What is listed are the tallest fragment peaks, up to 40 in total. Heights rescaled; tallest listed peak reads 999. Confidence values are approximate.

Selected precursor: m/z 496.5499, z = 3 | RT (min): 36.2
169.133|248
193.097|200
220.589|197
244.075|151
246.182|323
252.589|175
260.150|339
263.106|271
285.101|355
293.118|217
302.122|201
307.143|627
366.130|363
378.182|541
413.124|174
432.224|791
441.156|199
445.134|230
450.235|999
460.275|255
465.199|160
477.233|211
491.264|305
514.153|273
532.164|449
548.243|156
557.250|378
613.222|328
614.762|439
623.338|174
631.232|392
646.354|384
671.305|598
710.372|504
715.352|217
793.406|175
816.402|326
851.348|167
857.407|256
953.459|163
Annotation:
710.372 → y6
532.164 → b4
631.232 → b5
366.130 → internal SYD
285.101 → b2
613.222 → b5-H2O
246.182 → y2
514.153 → b4-H2O
857.407 → y7
460.275 → y4
445.134 → b3
477.233 → internal YDVV
793.406 → y7-CH4SO
623.338 → y5
465.199 → internal SYDV
Best match: M(+15.99)HC(+57.02)SVM(+15.99)SYDVVK (99%)
Formula: C61H98N16O21S3; Calculated monoisotopic mass: 1486.6255 Da; Precursor mass error: +1.6 ppm; Intensity explained: 34%; Bond coverage: 8 of 11; Protein match: Nitrogen fixation protein NifU (EHI_049620, A0A8U0WQ51); Protein positions: 129-140; Protein's organism: Entamoeba histolytica; Neutral mass: 1486.628 Da; Residues the ladder does not order: M1-H2, D9-V10, V11-K12
Apparently also in the isolation window: KGYTPVLDC(+57.02)HTSHIAC(+57.02)K/4 at m/z 497.49, with y2 307.143, y3 378.182, b4 450.235, y4 491.264, b6 646.354, y6 715.352, y7 816.402, y8 953.459

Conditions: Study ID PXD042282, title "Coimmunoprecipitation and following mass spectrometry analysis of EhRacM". Source organism: Entamoeba histolytica HM-1:IMSS. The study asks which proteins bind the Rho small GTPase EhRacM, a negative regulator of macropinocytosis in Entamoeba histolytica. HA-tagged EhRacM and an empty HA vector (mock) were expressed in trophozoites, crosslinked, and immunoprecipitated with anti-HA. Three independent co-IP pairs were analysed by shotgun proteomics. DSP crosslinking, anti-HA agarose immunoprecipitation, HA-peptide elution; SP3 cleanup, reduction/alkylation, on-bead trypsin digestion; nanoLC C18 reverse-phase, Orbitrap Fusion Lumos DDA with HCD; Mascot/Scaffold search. Recorded for this sample: strain: HM-1:IMSS; material: trophozoites; genotype: HA-EhRacM overexpression; treatment: DSP crosslinking; medium: BIS medium; extract: anti-HA co-immunoprecipitation eluate. Protease: trypsin. Instrument used: Orbitrap Fusion Lumos.